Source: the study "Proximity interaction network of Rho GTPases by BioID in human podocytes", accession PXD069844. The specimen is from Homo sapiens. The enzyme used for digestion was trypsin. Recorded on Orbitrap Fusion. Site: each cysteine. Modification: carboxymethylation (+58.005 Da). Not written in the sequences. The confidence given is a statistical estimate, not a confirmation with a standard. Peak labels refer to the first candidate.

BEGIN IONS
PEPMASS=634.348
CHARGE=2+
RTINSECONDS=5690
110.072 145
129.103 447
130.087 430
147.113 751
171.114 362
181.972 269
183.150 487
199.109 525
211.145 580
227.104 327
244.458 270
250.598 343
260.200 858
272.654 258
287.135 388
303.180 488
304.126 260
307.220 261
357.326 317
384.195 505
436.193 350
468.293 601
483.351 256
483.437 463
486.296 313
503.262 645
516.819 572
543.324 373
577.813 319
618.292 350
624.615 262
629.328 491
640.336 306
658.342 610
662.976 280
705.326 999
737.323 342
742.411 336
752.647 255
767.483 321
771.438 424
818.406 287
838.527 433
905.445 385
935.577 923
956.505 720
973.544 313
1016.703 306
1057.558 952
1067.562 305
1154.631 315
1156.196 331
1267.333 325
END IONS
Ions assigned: y1 (147.113) | y2 (260.200) | y4 (486.296) | y5 (543.324) | y6 (658.342) | y7 (771.438) | y9 (956.505) | y10 (1057.558) | y11 (1154.631) | y11(2+) (577.813) | b2 (211.145) | y1-H2O (129.103) | y1-NH3 (130.087) | y4-H2O (468.293) | y6-H2O (640.336) | a2 (183.150) | int(TGQ) (287.135)
Ranking: {"LPTGQIS(fo)GPEIK": 0.90}
PTMs: formylation on S7
Calculated monoisotopic mass: 1266.6820 Da
Bond coverage: 9 of 11
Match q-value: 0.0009
Measured neutral mass: 1266.681 Da
Order not shown by the fragments: G4-Q5, P9-E10